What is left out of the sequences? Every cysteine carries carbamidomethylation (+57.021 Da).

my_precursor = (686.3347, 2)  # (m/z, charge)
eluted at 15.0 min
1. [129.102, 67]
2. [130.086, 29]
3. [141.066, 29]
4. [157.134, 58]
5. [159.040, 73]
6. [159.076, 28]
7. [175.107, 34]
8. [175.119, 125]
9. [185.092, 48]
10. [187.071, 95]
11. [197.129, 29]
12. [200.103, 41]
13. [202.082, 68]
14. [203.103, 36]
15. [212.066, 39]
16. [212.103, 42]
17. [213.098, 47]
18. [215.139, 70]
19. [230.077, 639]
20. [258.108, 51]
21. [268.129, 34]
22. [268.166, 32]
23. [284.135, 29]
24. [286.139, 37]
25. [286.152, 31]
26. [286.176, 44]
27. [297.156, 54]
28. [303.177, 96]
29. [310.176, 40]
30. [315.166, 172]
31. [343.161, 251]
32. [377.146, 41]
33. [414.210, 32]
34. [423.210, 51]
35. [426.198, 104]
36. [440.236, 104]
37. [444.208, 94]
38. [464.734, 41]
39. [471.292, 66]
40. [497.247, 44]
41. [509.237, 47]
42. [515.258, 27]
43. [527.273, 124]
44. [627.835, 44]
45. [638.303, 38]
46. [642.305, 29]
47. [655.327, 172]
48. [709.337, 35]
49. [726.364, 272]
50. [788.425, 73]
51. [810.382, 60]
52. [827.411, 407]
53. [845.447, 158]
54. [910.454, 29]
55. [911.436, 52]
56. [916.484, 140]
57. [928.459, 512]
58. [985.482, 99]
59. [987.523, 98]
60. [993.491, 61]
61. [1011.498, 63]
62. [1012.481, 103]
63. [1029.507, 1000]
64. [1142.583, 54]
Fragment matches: 159.040 is b1, 175.107 is TT-CO internal, 175.119 is y1, 185.092 is TT-H2O internal, 197.129 is IT-H2O internal, 200.103 is AQ internal, 202.082 is a2, 203.103 is TT internal, 212.066 is b2-H2O, 215.139 is IT internal, 230.077 is b2, 268.166 is AIT-H2O internal, 286.152 is y2-NH3, 286.176 is AIT internal, 303.177 is y2, 315.166 is a3, 343.161 is b3, 414.210 is y7²⁺, 423.210 is y3-NH3, 426.198 is b4-H2O, 440.236 is y3, 444.208 is b4, 464.734 is y8²⁺, 515.258 is y9²⁺, 527.273 is y4, 638.303 is y5-NH3, 655.327 is y5, 709.337 is y6-NH3, 726.364 is y6, 810.382 is y7-NH3, 827.411 is y7, 910.454 is y8-H2O, 911.436 is y8-NH3, 928.459 is y8, 1011.498 is y9-H2O, 1012.481 is y9-NH3, 1029.507 is y9, 1142.583 is y10
Possible peptides:
1. [+43.0058]-DAITTTAQSHQR (confidence 99%)
Modified residues: carbamylation on the N-terminus | Elemental formula: C54H90N20O22 | Monoisotopic mass: 1370.6539 Da | Precursor mass error: +0.7 ppm | Explained intensity: 77% | Bond coverage: 11 of 11 | Order not shown by the fragments: none

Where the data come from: The material is from Homo sapiens. The sample: clinical group: histologically normal; time: adult; material: monocytes; extract: basic reversed-phase peptide fractionation; method: basic reversed-phase fractionation, LTQ Orbitrap Elite; fraction: 13. Fragmented by HCD.